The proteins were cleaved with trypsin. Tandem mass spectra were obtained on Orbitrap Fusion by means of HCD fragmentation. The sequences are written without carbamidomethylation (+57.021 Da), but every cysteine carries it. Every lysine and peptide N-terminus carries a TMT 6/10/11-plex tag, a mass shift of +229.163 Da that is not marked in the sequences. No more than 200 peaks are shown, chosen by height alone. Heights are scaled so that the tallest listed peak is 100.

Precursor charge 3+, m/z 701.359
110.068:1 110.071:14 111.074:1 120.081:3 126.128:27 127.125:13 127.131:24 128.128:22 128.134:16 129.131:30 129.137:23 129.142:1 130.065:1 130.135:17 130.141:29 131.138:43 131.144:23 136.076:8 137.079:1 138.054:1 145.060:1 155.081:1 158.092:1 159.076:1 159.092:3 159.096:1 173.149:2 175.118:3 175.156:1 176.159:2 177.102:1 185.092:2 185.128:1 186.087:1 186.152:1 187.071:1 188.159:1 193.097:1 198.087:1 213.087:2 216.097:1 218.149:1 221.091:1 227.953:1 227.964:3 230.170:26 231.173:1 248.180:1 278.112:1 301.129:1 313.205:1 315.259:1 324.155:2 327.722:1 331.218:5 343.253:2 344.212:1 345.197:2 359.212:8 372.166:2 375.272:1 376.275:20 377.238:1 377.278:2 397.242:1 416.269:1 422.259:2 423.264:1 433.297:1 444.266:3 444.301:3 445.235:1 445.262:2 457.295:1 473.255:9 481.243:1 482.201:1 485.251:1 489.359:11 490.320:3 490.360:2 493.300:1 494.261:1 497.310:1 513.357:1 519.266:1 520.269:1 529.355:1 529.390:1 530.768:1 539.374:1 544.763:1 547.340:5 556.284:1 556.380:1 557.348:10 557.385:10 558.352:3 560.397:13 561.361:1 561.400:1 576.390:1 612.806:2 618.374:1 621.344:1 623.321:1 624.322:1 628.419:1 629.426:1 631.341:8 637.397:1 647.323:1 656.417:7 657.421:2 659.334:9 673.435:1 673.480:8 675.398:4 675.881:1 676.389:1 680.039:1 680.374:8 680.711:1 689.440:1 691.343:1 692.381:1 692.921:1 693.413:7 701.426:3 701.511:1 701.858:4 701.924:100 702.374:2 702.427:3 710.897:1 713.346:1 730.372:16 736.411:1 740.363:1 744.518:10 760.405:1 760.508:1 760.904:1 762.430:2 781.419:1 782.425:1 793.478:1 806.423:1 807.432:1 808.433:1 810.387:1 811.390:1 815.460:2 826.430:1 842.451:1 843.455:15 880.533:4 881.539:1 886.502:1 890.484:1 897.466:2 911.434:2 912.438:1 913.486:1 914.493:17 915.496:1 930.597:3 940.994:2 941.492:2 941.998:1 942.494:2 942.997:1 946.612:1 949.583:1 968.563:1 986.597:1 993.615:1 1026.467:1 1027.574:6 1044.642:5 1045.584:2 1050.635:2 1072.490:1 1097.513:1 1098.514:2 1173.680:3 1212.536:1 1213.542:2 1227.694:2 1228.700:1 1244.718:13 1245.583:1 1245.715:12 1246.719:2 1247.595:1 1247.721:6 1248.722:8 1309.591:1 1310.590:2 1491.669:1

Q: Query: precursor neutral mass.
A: By the relation M = (m/z − 1.00728) × 3, M is 2101.055 Da.

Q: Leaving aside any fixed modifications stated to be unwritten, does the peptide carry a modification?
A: Nope.

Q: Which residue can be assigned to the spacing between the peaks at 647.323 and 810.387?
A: Peak-to-peak difference 163.064; matches tyrosine (Y), residue mass 163.063.

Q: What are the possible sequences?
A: DVLVHPDWTYQTGWR
Certainty: confident
Also possible: nothing close

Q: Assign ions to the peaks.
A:
131.14: reporter
129.13: reporter
130.14: reporter
126.13: reporter
230.17: tag ion
127.13: reporter
129.14: reporter
131.14: reporter
128.13: reporter
130.14: reporter
128.13: reporter
110.07: Imm-H
127.13: reporter
557.35: b3
136.08: Imm-Y
656.42: b4
444.27: b2
159.09: Imm-W
175.12: y1
558.35: b3 M+1
657.42: b4 M+1
345.20: b1
911.43: y7
1098.51: y8 M+1
1310.59: y10 M+1
1213.54: y9 M+1
1097.51: y8
810.39: y6
628.42: a4
1309.59: y10
647.32: y5
111.07: Imm-H M+1
1212.54: y9
519.27: y4
811.39: y6 M+1
397.24: b5++
912.44: y7 M+1
416.27: a2
529.36: a3
158.09: y1-NH3
137.08: Imm-Y M+1
129.14: reporter
629.43: a4 M+1
231.17: tag ion M+1
520.27: y4 M+1
793.48: b5